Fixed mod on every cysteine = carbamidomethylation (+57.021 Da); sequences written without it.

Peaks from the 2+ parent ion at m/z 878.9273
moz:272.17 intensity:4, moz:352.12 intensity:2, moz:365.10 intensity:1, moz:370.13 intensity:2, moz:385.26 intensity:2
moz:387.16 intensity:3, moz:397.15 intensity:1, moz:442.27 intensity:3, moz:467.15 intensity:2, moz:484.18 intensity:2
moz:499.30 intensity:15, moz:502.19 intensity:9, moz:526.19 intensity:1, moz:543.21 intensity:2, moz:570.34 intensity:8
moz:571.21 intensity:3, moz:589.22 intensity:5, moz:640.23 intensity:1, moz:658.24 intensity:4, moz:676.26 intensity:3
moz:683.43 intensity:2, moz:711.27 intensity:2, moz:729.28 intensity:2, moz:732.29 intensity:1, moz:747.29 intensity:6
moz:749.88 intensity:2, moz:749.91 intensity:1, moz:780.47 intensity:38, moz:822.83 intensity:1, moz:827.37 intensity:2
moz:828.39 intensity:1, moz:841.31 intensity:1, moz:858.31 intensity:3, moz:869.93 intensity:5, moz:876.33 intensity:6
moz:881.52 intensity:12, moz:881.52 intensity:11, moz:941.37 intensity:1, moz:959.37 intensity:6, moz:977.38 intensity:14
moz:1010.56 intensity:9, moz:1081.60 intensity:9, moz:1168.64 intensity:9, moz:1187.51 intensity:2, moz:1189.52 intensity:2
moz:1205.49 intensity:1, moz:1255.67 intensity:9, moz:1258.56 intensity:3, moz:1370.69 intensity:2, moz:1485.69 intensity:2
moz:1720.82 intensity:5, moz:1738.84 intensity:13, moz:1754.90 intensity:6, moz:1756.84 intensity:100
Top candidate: GGGSQDSSAETPLAGGLPR (confident, 99%)
Modifications: none
Chemical formula: C71H117N23O29
Theoretical neutral mass: 1755.8388 Da
Precursor mass error: +0.7 ppm
Share of listed intensity explained: 83%
Backbone bonds with an ion: 14 of 18
From protein: Glucagon receptor (GCGR, P47871)
Precursor neutral mass: 1755.840 Da
Identified fragments: prec (1756.84) | y8 (780.47) | y5 (499.30) | b11 (977.38) | y9 (881.52) | y10 (1010.56) | b6 (502.19) | y12 (1168.64) | y11 (1081.60) | y13 (1255.67) | y6 (570.34) | b10 (876.33) | b11-H2O (959.37) | b9 (747.29) | b7 (589.22) | prec-H2O++ (869.93) | y2 (272.17) | b8-H2O (658.24) | b14 (1258.56) | b5 (387.16) | b10-H2O (858.31) | b7-H2O (571.21) | b8 (676.26) | y4 (442.27) | b9-H2O (729.28) | b17 (1485.69) | y15++ (749.88) | y14 (1370.69) | b6-H2O (484.18) | b5-NH3 (370.13) | y7 (683.43) | y3 (385.26) | b13 (1187.51)

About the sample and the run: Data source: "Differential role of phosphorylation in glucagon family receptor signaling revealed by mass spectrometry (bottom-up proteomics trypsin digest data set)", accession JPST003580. Source organism: Homo sapiens. The sample: strain: FreeStyle 293-F; material: cells; treatment: biotinylated GCGR agonist; dose: 1 µM; time: 10 min. The digestion used trypsin.